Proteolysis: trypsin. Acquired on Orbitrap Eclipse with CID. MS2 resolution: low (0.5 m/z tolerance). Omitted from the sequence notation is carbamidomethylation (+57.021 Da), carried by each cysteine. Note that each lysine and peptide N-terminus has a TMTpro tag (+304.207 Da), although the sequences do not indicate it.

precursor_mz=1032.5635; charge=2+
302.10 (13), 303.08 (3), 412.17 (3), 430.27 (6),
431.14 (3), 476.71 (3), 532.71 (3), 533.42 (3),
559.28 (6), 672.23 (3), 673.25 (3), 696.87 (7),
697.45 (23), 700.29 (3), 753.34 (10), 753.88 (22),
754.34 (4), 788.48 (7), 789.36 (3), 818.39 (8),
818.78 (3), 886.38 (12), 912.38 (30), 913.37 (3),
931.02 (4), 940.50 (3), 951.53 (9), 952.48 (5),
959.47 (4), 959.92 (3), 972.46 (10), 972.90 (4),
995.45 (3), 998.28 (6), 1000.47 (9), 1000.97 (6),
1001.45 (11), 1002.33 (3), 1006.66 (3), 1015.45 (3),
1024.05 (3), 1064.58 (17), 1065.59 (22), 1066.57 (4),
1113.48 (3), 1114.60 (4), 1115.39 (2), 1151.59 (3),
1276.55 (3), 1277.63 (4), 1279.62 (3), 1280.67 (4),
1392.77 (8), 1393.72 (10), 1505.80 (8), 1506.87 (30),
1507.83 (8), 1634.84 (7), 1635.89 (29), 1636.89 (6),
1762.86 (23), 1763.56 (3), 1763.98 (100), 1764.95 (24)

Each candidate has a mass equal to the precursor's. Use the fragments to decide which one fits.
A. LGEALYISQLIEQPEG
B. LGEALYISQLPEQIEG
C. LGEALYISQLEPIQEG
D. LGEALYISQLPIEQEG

Result: A, LGEALYISQLIEQPEG. Count the b and y ions that match: 17 for A, 11 for B, 11 for C and 11 for D.

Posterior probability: 99%
Fragment ions:
302.10: y3
412.17: y4-H2O
430.27: y4
559.28: y5
672.23: y6
788.48: b5
789.36: b5 isotope
951.53: b6
952.48: b6 isotope
1000.47: y9
1064.58: b7
1113.48: y10
1151.59: b8
1276.55: y11
1279.62: b9
1392.77: b10
1505.80: b11
1634.84: b12
1762.86: b13